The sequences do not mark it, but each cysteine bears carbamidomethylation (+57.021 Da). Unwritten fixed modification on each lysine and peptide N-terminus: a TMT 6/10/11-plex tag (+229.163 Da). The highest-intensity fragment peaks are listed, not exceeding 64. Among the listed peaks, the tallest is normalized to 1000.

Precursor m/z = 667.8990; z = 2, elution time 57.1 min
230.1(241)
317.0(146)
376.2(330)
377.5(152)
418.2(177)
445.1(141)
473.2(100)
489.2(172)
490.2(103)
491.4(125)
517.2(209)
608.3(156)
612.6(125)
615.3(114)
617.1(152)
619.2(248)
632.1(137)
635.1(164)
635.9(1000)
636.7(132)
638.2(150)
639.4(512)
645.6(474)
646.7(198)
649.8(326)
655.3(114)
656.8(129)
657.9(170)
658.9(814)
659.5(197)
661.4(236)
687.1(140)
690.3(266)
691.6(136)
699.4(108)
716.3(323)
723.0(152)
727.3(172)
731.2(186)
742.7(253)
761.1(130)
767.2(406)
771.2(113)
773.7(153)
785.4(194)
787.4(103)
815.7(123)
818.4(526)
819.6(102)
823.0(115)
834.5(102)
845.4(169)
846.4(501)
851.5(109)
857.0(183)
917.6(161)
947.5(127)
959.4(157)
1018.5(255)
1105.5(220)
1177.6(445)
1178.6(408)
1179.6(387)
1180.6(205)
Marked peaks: precursor-H2O^2 = 658.9 | y6 = 818.4 | y1 = 376.2 | b6 = 716.3 | y4 = 690.3 | y8 = 1018.5 | y3 = 619.2 | b3 = 517.2 | b2 = 418.2 | a3 = 489.2 | y7 = 917.6 | b8 = 959.4 | b1 = 317.0
Best candidate: STVGAAGWK
Conf.: strong
PTMs: only the fixed ones | Precursor error: +5.6 ppm | Bond coverage: 6 of 8 | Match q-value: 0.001 | From protein: Deoxyuridine 5'-triphosphate nucleotidohydrolase, mitochondrial (DUT, P33316) | Location: 71-79 | Species: Homo sapiens | Precursor neutral mass: 1333.783 Da | Cleavage: one end was not made by the enzyme | Order taken from the database: G4-A5, G7-W8

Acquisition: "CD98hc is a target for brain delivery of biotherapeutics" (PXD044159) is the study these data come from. Sample species: Homo sapiens. Protein cleavage by trypsin. Note that the data were acquired on Orbitrap Fusion with CID fragmentation. Low-resolution MS/MS; allow 0.5 m/z on fragment masses.